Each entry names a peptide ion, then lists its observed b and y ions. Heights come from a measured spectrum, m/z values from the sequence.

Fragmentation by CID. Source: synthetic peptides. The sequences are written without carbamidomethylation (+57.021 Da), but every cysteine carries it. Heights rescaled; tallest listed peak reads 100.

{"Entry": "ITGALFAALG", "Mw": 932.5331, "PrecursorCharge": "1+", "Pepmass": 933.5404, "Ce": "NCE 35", "x": [603.3501, 674.3872, 745.4243, 858.5084], "y": [4, 9, 61, 100], "assignment": ["b6", "b7", "b8", "b9"]}

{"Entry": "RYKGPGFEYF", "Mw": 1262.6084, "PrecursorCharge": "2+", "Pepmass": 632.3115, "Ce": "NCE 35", "x": [320.1717, 329.1496, 330.1848, 403.7190, 448.2667, 458.1922, 468.2403, 472.7292, 505.2881, 549.7720, 602.3409, 605.2606, 659.3624, 759.3348, 806.4308, 816.3563, 935.4734, 944.4512, 1098.5367, 1107.5145], "y": [12, 17, 4, 8, 45, 3, 45, 2, 12, 100, 6, 5, 8, 10, 25, 17, 35, 6, 4, 3], "assignment": ["b2", "y2", "b6++", "b7++", "b3", "y3", "b8++", "y8++", "b4", "b9++", "b5", "y4", "b6", "y6", "b7", "y7", "b8", "y8", "b9", "y9"]}

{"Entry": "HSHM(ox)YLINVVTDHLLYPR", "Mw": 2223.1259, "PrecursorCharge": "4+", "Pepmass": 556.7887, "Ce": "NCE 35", "x": [175.1190, 225.0982, 255.0999, 272.1717, 336.6316, 362.1571, 371.8732, 393.1736, 399.7347, 404.2061, 435.2350, 442.9103, 449.7156, 457.2481, 476.2310, 480.6050, 506.7371, 507.7720, 509.1925, 518.2997, 521.9173, 548.3191, 597.3066, 605.8055, 606.8404, 621.6660, 651.6611, 656.3293, 661.4032, 663.8619, 667.3522, 672.2559, 696.3629, 713.8428, 720.4039, 776.9459, 782.3723, 785.3399, 798.4621, 838.9143, 858.4776, 895.4564, 898.4240, 913.4890, 1014.5367, 1113.6051], "y": [1, 3, 12, 7, 44, 9, 1, 68, 15, 1, 26, 3, 19, 8, 2, 5, 41, 24, 10, 4, 7, 58, 1, 4, 28, 13, 1, 4, 14, 100, 2, 11, 5, 6, 86, 30, 6, 15, 5, 2, 10, 1, 6, 4, 7, 3], "assignment": ["y1", "b2", "b4++", "y2", "b5++", "b3", "y9+++", "b6++", "y6++", "b10+++", "y3", "y11+++", "b7++", "y7++", "b12+++", "y12+++", "b8++", "y8++", "b4", "y13+++", "b13+++", "y4", "b15+++", "b10++", "y10++", "y15+++", "b16+++", "b11++", "y5", "y11++", "y16+++", "b5", "y17+++", "b12++", "y12++", "y13++", "b13++", "b6", "y6", "b14++", "y14++", "b15++", "b7", "y7", "y8", "y9"]}

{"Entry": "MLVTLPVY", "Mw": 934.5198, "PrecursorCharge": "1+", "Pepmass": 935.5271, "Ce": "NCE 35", "x": [344.2002, 378.2024, 445.2479, 491.2864, 558.3320, 592.3341, 655.3848, 691.4025, 754.4532, 804.4866], "y": [3, 40, 7, 8, 100, 7, 7, 3, 9, 2], "assignment": ["b3", "y3", "b4", "y4", "b5", "y5", "b6", "y6", "b7", "y7"]}

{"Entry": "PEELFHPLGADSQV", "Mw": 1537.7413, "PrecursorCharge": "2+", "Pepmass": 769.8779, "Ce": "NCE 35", "x": [227.1026, 246.1448, 333.1768, 356.1452, 425.7083, 448.2038, 469.2293, 510.7611, 519.2409, 535.7669, 546.2797, 576.2624, 603.7931, 616.2977, 647.3091, 656.8303, 689.3464, 711.3384, 721.3515, 753.3566, 786.3992, 850.4094, 923.4581, 963.4935, 1020.5149, 1070.5265, 1091.5520, 1183.6106, 1206.5790, 1293.6110, 1312.6532], "y": [4, 2, 5, 16, 1, 3, 13, 2, 3, 2, 2, 8, 21, 13, 15, 7, 10, 49, 5, 100, 74, 4, 21, 32, 9, 10, 16, 8, 23, 10, 9], "assignment": ["b2", "y2", "y3", "b3", "b7++", "y4", "b4", "b9++", "y5", "y10++", "b10++", "y6", "b11++", "b5", "b12++", "y12++", "y7", "b13++", "y13++", "b6", "y8", "b7", "y9", "b8", "b9", "y10", "b10", "y11", "b11", "b12", "y12"]}

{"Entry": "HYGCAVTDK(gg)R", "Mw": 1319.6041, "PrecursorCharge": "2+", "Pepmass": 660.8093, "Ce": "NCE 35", "x": [301.1295, 358.1510, 417.2568, 482.2375, 518.1816, 532.2838, 573.7535, 589.2188, 592.2798, 633.3315, 688.2872, 732.3999, 789.3348, 803.4370, 904.3618, 963.4677, 1020.4891, 1146.4996, 1183.5525], "y": [49, 2, 100, 5, 7, 8, 2, 8, 16, 25, 11, 13, 2, 17, 62, 14, 92, 1, 16], "assignment": ["b2", "b3", "y2", "y7++", "b4", "y3", "b9++", "b5", "y9++", "y4", "b6", "y5", "b7", "y6", "b8", "y7", "y8", "b9", "y9"]}

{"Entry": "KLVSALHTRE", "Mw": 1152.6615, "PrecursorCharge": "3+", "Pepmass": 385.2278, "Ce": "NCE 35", "x": [148.0604, 242.1863, 271.6377, 304.1616, 328.1797, 363.6983, 375.2371, 405.2092, 407.2143, 456.7485, 499.3239, 503.8115, 513.2905, 542.2681, 612.4079, 655.3522, 726.3893, 813.4213], "y": [1, 1, 21, 2, 3, 5, 3, 19, 24, 68, 4, 13, 100, 18, 5, 4, 2, 7], "assignment": ["y1", "b2", "y4++", "y2", "y5++", "y6++", "b7++", "y3", "y7++", "y8++", "b5", "b9++", "y9++", "y4", "b6", "y5", "y6", "y7"]}

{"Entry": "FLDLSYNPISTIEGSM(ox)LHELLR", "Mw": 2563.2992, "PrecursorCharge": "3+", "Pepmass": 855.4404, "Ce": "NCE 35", "x": [261.1598, 376.1867, 401.2871, 489.2708, 530.3297, 576.3028, 667.3886, 707.8716, 739.3661, 751.3876, 807.9296, 913.4775, 995.0092, 1038.5251, 1063.5459, 1071.5615, 1095.0671, 1152.5807, 1200.6041, 1209.1227], "y": [3, 14, 1, 3, 3, 7, 2, 2, 4, 6, 2, 42, 74, 100, 1, 4, 31, 92, 4, 2], "assignment": ["b2", "b3", "y3", "b4", "y4", "b5", "y5", "y12++", "b6", "y13++", "y14++", "y16++", "y17++", "y18++", "b9", "y9", "y19++", "y20++", "y10", "y21++"]}

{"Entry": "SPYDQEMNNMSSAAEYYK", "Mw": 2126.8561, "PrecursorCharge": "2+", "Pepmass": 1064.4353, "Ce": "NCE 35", "x": [310.1761, 348.1554, 463.1823, 473.2395, 525.2341, 591.2409, 602.2820, 639.2770, 673.3192, 704.7972, 720.2835, 744.3563, 831.3883, 833.3478, 851.3240, 890.8613, 918.4203, 965.3669, 972.3929, 1020.9193, 1049.4608, 1079.4098, 1163.5038, 1210.4503, 1277.5466, 1297.4824, 1384.5144, 1408.5872, 1455.5515, 1526.5886, 1537.6298, 1655.6312, 1665.6884, 1780.7153, 1818.6946, 1943.7786, 1981.7578], "y": [9, 11, 22, 37, 1, 10, 32, 4, 43, 2, 31, 34, 57, 17, 21, 4, 100, 20, 19, 26, 43, 7, 44, 21, 91, 12, 6, 74, 14, 16, 43, 16, 20, 23, 6, 3, 4], "assignment": ["y2", "b3", "b4", "y3", "y9++", "b5", "y4", "y11++", "y5", "y12++", "b6", "y6", "y7", "y14++", "b7", "y15++", "y8", "b8", "y16++", "y17++", "y9", "b9", "y10", "b10", "y11", "b11", "b12", "y12", "b13", "b14", "y13", "b15", "y14", "y15", "b16", "y16", "b17"]}

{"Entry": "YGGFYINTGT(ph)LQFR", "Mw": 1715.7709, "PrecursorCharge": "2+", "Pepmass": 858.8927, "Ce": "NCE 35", "x": [278.1135, 322.1874, 425.1819, 450.2459, 451.7102, 508.7317, 563.3300, 565.2737, 588.2453, 646.8054, 701.3293, 720.3396, 744.3440, 748.8503, 777.3610, 801.3655, 815.3723, 902.4131, 916.4199, 973.4414, 1016.4561, 1129.5402, 1267.5394, 1292.6035, 1395.5980, 1439.6719, 1542.6665], "y": [5, 16, 12, 30, 5, 2, 24, 2, 23, 11, 45, 3, 9, 5, 5, 100, 16, 29, 4, 3, 84, 48, 4, 28, 7, 2, 3], "assignment": ["b3", "y2", "b4", "y3", "y7++", "y8++", "y4", "y9++", "b5", "y10++", "b6", "y11++", "y5", "y12++", "y13++", "y6", "b7", "y7", "b8", "b9", "y8", "y9", "b11", "y10", "b12", "y11", "b13"]}

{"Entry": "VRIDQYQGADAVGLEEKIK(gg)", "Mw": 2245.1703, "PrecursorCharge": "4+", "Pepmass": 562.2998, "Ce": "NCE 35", "x": [256.1768, 261.1557, 291.8395, 306.6768, 369.2609, 374.2398, 380.7136, 388.2085, 429.5699, 437.2556, 448.5770, 452.2378, 465.7664, 480.7485, 484.2878, 491.2632, 502.3347, 515.3006, 516.2671, 545.6177, 550.8192, 573.7805, 588.3038, 608.3326, 609.2991, 612.3464, 624.9865, 626.6462, 631.3774, 643.8512, 658.8333, 664.3409, 672.3619, 687.3441, 716.3746, 736.3912, 743.8860, 760.4199, 775.4097, 808.4073, 817.9229, 873.5040, 903.4683, 930.5255, 936.9761], "y": [2, 11, 4, 5, 1, 28, 3, 28, 3, 3, 2, 58, 12, 9, 5, 19, 6, 10, 7, 14, 6, 3, 2, 17, 10, 26, 4, 1, 10, 9, 6, 5, 100, 14, 5, 31, 4, 10, 11, 2, 9, 3, 3, 5, 4], "assignment": ["b2", "y1", "y6+++", "b5++", "b3", "y2", "y5++", "b6++", "y11+++", "y6++", "y12+++", "b7++", "y7++", "b8++", "b4", "y13+++", "y3", "y8++", "b9++", "y14+++", "y9++", "b10++", "y15+++", "y10++", "b11++", "b5", "b17+++", "y16+++", "y4", "y11++", "b12++", "y17+++", "y12++", "b13++", "y18+++", "y13++", "b14++", "y5", "b6", "b15++", "y14++", "y6", "b7", "y7", "b17++"]}